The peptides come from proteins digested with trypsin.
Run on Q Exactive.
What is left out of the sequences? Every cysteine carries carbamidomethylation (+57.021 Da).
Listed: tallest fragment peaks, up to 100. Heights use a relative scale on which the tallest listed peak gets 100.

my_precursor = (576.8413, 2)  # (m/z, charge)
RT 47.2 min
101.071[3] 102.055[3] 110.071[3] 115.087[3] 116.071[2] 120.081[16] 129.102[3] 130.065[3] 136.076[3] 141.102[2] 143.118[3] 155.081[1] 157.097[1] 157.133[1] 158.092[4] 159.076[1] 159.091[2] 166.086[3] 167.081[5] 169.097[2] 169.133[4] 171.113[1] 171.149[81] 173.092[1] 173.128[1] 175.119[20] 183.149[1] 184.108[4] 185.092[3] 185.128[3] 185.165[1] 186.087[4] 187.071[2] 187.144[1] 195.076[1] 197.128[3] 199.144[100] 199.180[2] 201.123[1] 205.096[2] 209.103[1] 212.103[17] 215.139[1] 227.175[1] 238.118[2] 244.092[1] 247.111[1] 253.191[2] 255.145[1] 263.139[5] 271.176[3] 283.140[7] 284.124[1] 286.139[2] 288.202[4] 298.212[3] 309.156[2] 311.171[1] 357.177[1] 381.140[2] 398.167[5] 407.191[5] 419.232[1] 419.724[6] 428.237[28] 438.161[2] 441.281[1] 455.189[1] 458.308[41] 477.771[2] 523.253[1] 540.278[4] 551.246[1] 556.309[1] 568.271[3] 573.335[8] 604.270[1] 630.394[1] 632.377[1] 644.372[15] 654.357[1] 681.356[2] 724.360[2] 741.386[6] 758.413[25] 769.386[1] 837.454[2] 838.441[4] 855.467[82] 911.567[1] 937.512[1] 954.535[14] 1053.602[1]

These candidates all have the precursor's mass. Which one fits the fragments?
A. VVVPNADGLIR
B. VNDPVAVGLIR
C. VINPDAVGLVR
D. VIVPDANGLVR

A, that is, VVVPNADGLIR. Per candidate, the matched b and y ions number 13 for A, 4 for B, 2 for C and 2 for D.

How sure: near certain, 99%
Annotation: 143.118 int(GL-CO); 158.092 y1-NH3; 159.076 int(AD-CO); 169.133 int(VP-CO); 171.113 int(GL); 171.149 a2; 175.119 y1; 184.108 int(PN-CO); 186.087 int(NA); 187.071 int(AD); 197.128 int(VP); 199.144 b2; 199.180 int(LI-CO); 212.103 int(PN); 227.175 int(LI); 244.092 int(ADG); 271.176 y2-NH3; 283.140 int(PNA); 286.139 int(DGL); 288.202 y2; 298.212 b3; 311.171 int(VPN); 357.177 int(ADGL); 398.167 int(PNAD); 419.232 y8-H2O(2+); 419.724 y8-NH3(2+); 428.237 y8(2+); 441.281 y4-NH3; 455.189 int(PNADG); 458.308 y4; 477.771 y9(2+); 556.309 y5-NH3; 568.271 int(PNADGL); 573.335 y5; 644.372 y6; 741.386 y7-NH3; 758.413 y7; 837.454 y8-H2O; 838.441 y8-NH3; 855.467 y8; 937.512 y9-NH3; 954.535 y9; 1053.602 y10